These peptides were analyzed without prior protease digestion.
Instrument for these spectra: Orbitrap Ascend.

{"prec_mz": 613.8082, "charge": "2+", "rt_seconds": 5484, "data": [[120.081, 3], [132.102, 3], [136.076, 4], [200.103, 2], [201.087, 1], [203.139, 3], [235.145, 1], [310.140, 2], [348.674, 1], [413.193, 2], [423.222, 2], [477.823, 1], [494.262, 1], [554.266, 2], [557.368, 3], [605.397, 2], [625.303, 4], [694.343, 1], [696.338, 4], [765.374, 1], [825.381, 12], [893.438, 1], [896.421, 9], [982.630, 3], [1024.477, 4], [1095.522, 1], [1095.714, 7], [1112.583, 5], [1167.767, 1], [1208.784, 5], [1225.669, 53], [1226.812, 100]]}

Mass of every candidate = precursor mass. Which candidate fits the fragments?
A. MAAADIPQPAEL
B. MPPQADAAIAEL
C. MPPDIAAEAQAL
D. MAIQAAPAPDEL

It is C, MPPDIAAEAQAL. Matched b and y ions by option: 2 for A, 2 for B, 9 for C and 2 for D.

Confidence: very high
Peak annotations: 132.10 -> y1; 203.14 -> y2; 554.27 -> b5; 625.30 -> b6; 696.34 -> b7; 825.38 -> b8; 896.42 -> b9; 1024.48 -> b10; 1095.52 -> b11